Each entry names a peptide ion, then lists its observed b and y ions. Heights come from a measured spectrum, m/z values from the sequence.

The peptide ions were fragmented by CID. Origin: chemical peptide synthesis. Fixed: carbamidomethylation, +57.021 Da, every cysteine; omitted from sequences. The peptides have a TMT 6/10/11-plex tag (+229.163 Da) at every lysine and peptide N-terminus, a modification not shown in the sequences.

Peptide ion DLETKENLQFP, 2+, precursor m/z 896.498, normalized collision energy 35
345.197 30 b1
458.281 10 b2
523.318 20 b5(2+)
587.324 60 b3
644.861 80 b7(2+)
688.371 10 b4
701.403 160 b8(2+)
765.432 999 b9(2+)
838.967 669 b10(2+)
1045.629 10 b5
1174.672 20 b6
1205.673 20 y8
1288.715 10 b7
1401.799 20 b8
1447.799 20 y10
1529.858 10 b9

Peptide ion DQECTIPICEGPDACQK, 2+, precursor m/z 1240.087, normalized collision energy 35
376.276 20 y1
473.256 40 b2
504.334 10 y2
602.298 60 b3
664.365 40 y3
735.402 260 y4
762.329 80 b4
850.429 10 y5
863.377 300 b5
947.482 70 y6
976.461 539 b6
1003.963 10 y15(2+)
1004.503 250 y7
1067.992 70 y16(2+)
1073.513 30 b7
1133.546 50 y8
1186.598 140 b8
1293.577 140 y9
1346.628 20 b9
1406.661 20 y10
1475.671 90 b10
1503.713 999 y11
1532.692 30 b11
1616.797 50 y12
1717.845 20 y13
1744.772 110 b13
1815.809 20 b14
1877.876 20 y14

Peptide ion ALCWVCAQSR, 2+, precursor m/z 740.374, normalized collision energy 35
262.151 50 y2
301.207 669 b1
360.677 100 y6(2+)
390.210 80 y3
414.291 559 b2
461.247 140 y4
533.732 20 y8(2+)
574.322 729 b3
590.273 20 y9(2+)
621.277 519 y5
720.346 649 y6
760.401 569 b4
859.470 999 b5
906.425 589 y7
1019.500 440 b6
1066.456 829 y8
1090.537 280 b7
1179.540 699 y9
1218.596 240 b8
1305.628 200 b9

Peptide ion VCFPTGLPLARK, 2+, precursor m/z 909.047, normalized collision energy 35
329.239 190 b1
376.276 240 y1
489.269 480 b2
532.377 40 y2
542.856 20 y8(2+)
591.382 130 y9(2+)
603.414 50 y3
636.338 360 b3
664.916 80 y10(2+)
716.498 30 y4
721.413 100 b11(2+)
733.390 50 b4
744.932 200 y11(2+)
813.551 490 y5
834.438 170 b5
891.460 310 b6
926.635 40 y6
983.656 280 y7
1004.544 330 b7
1084.704 80 y8
1181.757 999 y9
1214.681 60 b9
1285.718 50 b10
1328.825 270 y10
1441.819 190 b11
1488.856 559 y11

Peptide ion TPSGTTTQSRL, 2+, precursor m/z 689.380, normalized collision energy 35
288.203 20 y2
331.218 440 b1
375.235 20 y3
475.749 30 y9(2+)
503.294 20 y4
515.303 50 b3
524.275 40 y10(2+)
572.324 40 b4
604.341 40 y5
623.833 220 b10(2+)
673.372 110 b5
705.389 30 y6
774.419 70 b6
806.437 20 y7
863.458 40 y8
875.467 70 b7
950.490 40 y9
1003.526 90 b8
1047.543 999 y10
1090.558 30 b9

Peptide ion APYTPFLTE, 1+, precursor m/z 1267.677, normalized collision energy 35
398.260 20 b2
561.323 230 b3
606.313 480 y5
662.371 969 b4
707.361 90 y6
759.424 10 b5
870.424 10 y7
906.492 490 b6
967.477 799 y8
1019.576 999 b7
1120.624 799 b8

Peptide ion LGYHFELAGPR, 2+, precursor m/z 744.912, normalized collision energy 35
329.193 203 y3
343.254 421 b1
400.276 578 b2
424.237 62 b5(2+)
463.746 156 y8(2+)
488.758 484 b6(2+)
513.314 999 y5
545.300 219 b7(2+)
563.339 593 b3
573.788 31 y10(2+)
580.819 172 b8(2+)
609.329 234 b9(2+)
642.357 234 y6
657.856 156 b10(2+)
700.398 749 b4
789.425 546 y7
847.466 265 b5
926.484 749 y8
976.509 796 b6
1089.593 500 b7
1146.569 905 y10
1160.630 593 b8
1217.652 234 b9
1314.704 156 b10

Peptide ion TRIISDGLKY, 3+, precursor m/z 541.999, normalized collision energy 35
244.163 20 b2(2+)
400.763 20 b5(2+)
458.277 999 b6(2+)
486.787 30 b7(2+)
487.319 110 b2
652.423 20 y3
709.445 380 y4
713.487 30 b4
721.958 20 b9(2+)
824.472 20 y5
911.504 20 y6
915.546 20 b6

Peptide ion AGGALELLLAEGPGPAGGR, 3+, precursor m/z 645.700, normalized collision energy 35
232.140 13 y2
257.640 40 y6(2+)
289.162 80 y3
301.207 27 b1
306.167 13 y7(2+)
334.677 27 y8(2+)
434.717 27 y10(2+)
457.252 160 y5
486.287 27 b4
491.259 40 y11(2+)
514.273 67 y6
547.801 13 y12(2+)
599.371 67 b5
604.343 27 y13(2+)
611.326 999 y7
668.347 892 y8
668.865 306 y14(2+)
725.407 27 y15(2+)
728.414 93 b6
797.390 253 y9
841.498 186 b7
868.427 147 y10
954.582 240 b8
981.511 40 y11
1067.666 160 b9
1138.703 27 b10
1267.746 27 b11
1324.767 13 b12

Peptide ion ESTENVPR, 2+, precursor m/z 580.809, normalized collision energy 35
175.119 60 y1
272.172 280 y2
358.190 20 y6(2+)
359.213 310 b1
371.240 80 y3
446.245 130 b2
485.283 999 y4
547.292 190 b3
614.326 70 y5
676.335 849 b4
715.373 140 y6
790.378 929 b5
802.405 579 y7
889.446 999 b6
986.499 120 b7